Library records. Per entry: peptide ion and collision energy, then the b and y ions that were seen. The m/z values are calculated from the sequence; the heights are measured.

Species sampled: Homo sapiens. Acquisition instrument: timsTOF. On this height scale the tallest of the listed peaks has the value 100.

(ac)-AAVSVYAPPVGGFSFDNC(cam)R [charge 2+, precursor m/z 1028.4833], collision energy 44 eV
284.160;83 b3 | 371.193;50 b4 | 470.261;75 b5 | 633.324;36 b6 | 704.361;100 b7
1059.431;72 y9 | 1352.605;32 y12 | 1685.774;25 y15

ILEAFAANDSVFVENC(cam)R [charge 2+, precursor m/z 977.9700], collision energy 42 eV
335.150;53 y2 | 356.218;22 b3 | 427.255;61 b4 | 449.193;85 y3 | 574.324;51 b5
578.235;100 y4 | 645.361;92 b6 | 677.304;41 y5 | 824.372;45 y6 | 945.468;62 b9
1010.472;33 y8 | 1125.499;43 y9 | 1239.542;42 y10 | 1310.579;27 y11 | 1377.705;56 b13
1381.616;31 y12

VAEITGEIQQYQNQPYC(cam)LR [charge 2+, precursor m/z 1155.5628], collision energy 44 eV
288.203;94 y2 | 413.239;76 b4 | 448.234;73 y3 | 611.297;46 y4 | 700.351;65 b7
708.350;65 y5 | 813.435;56 b8 | 836.408;100 y6 | 941.494;28 b9 | 950.451;35 y7
1069.552;48 b10 | 1078.510;30 y8 | 1232.616;27 b11 | 1241.573;42 y9 | 1360.674;38 b12
1369.632;23 y10 | 1474.717;40 b13 | 1497.690;31 y11

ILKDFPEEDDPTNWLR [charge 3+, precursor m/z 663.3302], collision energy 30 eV
227.175;27 b2 | 288.203;33 y2 | 357.713;38 b6^2+ | 393.716;58 y6^2+ | 451.230;59 y7^2+
470.297;44 b4 | 474.282;26 y3 | 486.755;40 b8^2+ | 544.269;60 b9^2+ | 588.325;61 y4
601.782;44 b10^2+ | 617.366;89 b5 | 650.309;48 b11^2+ | 686.312;81 y11^2+ | 689.373;61 y5
714.419;28 b6 | 757.854;16 b13^2+ | 786.426;100 y6 | 817.360;17 y13^2+ | 843.461;26 b7
881.408;46 y14^2+ | 901.453;57 y7 | 937.950;48 y15^2+ | 972.504;26 b8 | 1016.480;35 y8
1087.531;22 b9 | 1145.522;14 y9 | 1202.558;28 b10 | 1274.565;23 y10 | 1371.618;16 y11